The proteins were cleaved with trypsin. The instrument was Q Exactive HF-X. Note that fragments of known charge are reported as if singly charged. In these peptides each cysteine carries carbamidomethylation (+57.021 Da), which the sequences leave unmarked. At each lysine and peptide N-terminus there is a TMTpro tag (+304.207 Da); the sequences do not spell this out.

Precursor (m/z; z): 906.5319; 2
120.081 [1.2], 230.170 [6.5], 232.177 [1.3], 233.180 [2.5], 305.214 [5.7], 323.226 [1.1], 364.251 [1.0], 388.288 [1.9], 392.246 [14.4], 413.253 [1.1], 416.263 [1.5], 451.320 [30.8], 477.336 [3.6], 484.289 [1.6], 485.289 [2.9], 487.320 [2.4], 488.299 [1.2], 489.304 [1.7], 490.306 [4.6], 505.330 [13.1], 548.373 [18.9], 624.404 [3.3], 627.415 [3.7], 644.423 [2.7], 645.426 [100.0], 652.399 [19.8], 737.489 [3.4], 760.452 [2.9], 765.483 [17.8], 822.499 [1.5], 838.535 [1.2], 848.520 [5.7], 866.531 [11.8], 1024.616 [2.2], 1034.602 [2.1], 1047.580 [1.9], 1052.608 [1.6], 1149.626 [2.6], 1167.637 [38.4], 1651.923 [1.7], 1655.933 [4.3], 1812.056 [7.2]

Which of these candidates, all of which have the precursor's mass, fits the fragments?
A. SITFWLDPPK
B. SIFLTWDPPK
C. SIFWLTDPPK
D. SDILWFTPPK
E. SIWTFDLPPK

Pick B, SIFLTWDPPK. b and y ions matched in the spectrum: 8 for A, 12 for B, 9 for C, 5 for D and 6 for E.

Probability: 99%
Assignments: 120.081 imm F, 305.214 cleaved tag, 364.251 a1, 392.246 b1, 451.320 y1, 477.336 a2, 487.320 b2-H2O, 505.330 b2, 548.373 y2, 624.404 a3, 627.415 y3-H2O, 645.426 y3, 652.399 b3, 737.489 a4, 760.452 y4, 765.483 b4, 838.535 a5, 848.520 b5-H2O, 866.531 b5, 1024.616 a6, 1034.602 b6-H2O, 1047.580 y6, 1052.608 b6, 1149.626 b7-H2O, 1167.637 b7, 1812.056 prec